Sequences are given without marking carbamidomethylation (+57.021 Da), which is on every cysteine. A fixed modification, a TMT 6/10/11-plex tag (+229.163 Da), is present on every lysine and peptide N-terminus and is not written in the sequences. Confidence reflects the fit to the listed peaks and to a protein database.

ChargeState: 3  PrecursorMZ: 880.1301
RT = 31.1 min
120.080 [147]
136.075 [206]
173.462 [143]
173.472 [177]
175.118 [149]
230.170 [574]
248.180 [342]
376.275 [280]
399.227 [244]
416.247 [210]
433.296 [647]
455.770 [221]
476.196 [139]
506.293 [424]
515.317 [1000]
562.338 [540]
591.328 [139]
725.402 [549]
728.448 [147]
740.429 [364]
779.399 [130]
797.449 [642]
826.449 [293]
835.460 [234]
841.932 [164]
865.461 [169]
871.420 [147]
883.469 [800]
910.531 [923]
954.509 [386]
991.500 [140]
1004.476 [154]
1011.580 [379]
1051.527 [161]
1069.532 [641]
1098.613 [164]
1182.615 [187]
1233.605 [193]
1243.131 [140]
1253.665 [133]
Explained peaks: 136.075 imm(Y), 230.170 tag ion, 376.275 y1, 416.247 b1, 433.296 y2, 515.317 b2, 562.338 y3, 725.402 y4, 740.429 b4, 797.449 b5, 826.449 y5, 865.461 y6-H2O, 883.469 y6, 910.531 b6, 954.509 y7, 1011.580 b7, 1051.527 y8-H2O, 1069.532 y8, 1098.613 b8, 1182.615 y9, 1253.665 y10
Top hit: WVPQGITSTADALDAGTYEGK
Match probability: 0.99
Could also be: nothing close
PTMs: only the fixed ones | Calculated mass: 2637.3692 Da | Share of listed intensity explained: 72% | Source protein: Secreted protein (CTHT_0071970, G0SFS7) | Location: 95-115 | Residues the ladder does not order: P3-Q4, T9-D11

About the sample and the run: The sample was sourced from Thermochaetoides thermophila. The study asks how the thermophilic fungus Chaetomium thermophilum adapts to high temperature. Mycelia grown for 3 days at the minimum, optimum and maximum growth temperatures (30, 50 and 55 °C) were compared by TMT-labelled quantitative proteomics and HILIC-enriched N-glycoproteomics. Conditions of this sample: strain: CGMCC 3.17990; material: mycelium; medium: CCM medium; time: 3 days growth; temperature: 30, 50 and 55 °C mixed in one TMT set; fraction: 17. Digest: trypsin. Instrument: Q Exactive Plus (fragmentation by HCD).